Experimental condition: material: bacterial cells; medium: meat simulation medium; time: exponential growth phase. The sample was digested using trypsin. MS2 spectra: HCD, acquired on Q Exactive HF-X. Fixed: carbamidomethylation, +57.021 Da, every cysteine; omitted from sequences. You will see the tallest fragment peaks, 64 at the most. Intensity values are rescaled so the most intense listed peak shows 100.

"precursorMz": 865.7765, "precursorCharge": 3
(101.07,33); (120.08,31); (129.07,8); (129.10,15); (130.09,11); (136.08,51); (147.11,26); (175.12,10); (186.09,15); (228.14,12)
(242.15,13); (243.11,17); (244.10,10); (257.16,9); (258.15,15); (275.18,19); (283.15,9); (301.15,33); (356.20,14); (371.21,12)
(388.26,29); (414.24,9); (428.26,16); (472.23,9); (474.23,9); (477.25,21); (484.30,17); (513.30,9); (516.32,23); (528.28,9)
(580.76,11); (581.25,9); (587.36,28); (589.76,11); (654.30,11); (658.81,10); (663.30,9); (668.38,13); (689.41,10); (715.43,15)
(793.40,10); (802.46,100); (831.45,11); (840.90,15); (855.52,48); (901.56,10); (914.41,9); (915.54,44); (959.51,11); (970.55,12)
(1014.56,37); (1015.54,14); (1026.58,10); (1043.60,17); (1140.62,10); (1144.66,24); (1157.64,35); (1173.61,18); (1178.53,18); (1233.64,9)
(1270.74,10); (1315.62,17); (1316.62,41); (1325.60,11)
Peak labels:
| m/z | ion |
|---|---|
| 147.11 | y1 +K |
| 275.18 | y2 +Q |
| 388.26 | y3 +L |
| 516.32 | y4 +Q |
| 587.36 | y5 +A |
| 802.46 | y7 +SQ |
| 915.54 | y8 +L |
| 1043.60 | y9 +Q |
| 1157.64 | y10 +N |
| 1270.74 | y11 +L |
| 186.09 | b2 +GQ |
| 914.41 | b8 |
| 1178.53 | b10 +TY |
| 589.76 | b10++ |
| 1325.60 | b11 +F |
| 663.30 | b11++ |
| 840.90 | b14++ +LNQ |
| 129.10 | y1-H2O |
| 130.09 | y1-NH3 |
| 257.16 | y2-H2O |
| 258.15 | y2-NH3 |
| 1026.58 | y9-NH3 |
| 513.30 | y9-H2O++ |
| 1140.62 | y10-NH3 |
| 654.30 | b6-NH3 |
| 580.76 | b10-H2O++ |
| 581.25 | b10-NH3++ |
| 228.14 | internal LN |
| 242.15 | internal QL |
| 243.11 | internal QN |
| 244.10 | internal QD |
| 356.20 | internal LNQ |
| 371.21 | internal QNK |
| 101.07 | imm(Q) |
| 120.08 | imm(F) |
| 136.08 | imm(Y) |
Peptide: GQDQNKDQTYFLNQLSQAQLQK [0.99]
Modifications: none; Theoretical neutral mass: 2594.2725 Da; Error: +13.5 ppm; Explained intensity: 61%; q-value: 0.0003; Protein match: tRNA-specific 2-thiouridylase MnmA (mnmA, A0A1D2KJ03); Taxon: Brochothrix thermosphacta; Order not shown by the fragments: G1-Q2, D3-Q8, T9-Y10, S16-Q17